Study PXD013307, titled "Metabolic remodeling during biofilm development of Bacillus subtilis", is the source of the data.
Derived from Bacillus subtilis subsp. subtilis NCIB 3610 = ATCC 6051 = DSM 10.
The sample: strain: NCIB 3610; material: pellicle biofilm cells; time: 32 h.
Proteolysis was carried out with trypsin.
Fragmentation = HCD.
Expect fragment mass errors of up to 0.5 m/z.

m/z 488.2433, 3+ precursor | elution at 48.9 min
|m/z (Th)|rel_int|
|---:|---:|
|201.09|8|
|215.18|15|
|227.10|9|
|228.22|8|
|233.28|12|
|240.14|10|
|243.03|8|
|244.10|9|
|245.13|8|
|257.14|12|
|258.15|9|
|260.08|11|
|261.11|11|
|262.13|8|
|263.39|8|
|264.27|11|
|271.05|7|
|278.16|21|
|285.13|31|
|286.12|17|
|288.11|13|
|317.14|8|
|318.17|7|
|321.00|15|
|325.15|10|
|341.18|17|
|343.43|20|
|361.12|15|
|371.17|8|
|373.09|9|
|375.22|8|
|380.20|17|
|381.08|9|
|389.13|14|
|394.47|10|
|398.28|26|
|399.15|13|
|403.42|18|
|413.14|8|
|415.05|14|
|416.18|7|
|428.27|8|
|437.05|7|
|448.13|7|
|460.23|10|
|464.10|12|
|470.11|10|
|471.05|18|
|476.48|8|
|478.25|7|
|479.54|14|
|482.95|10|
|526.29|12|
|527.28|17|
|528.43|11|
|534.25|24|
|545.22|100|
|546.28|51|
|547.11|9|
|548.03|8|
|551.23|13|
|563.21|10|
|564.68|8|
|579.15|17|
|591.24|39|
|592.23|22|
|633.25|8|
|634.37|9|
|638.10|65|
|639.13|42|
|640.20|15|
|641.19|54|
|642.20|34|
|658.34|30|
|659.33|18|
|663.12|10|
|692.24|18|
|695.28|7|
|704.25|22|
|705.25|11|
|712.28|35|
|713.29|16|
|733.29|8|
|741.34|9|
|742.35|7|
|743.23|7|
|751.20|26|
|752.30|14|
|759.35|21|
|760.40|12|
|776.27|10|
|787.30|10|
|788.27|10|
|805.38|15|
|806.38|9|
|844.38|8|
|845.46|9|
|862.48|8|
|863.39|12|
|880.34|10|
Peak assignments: 278.16 = y2; 285.13 = b2; 398.28 = b3; 413.14 = b7²⁺; 464.10 = y3; 526.29 = b4; 551.23 = y4; 638.10 = y5; 641.19 = b5; 695.28 = b6-NH3; 712.28 = b6; 713.29 = b6 13C; 751.20 = y6; 752.30 = y6 13C
Shortlist:
1. HFIQDALSSWMK [secure, 99%]
Formula: C67H99N17O18S
Theoretical neutral mass: 1461.7075 Da
Precursor mass error: +0.4 ppm
Matched intensity: 22%
Cleavages seen: 9 of 11
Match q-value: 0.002
Precursor neutral mass: 1461.708 Da
Order taken from the database: H1-F2, M11-K12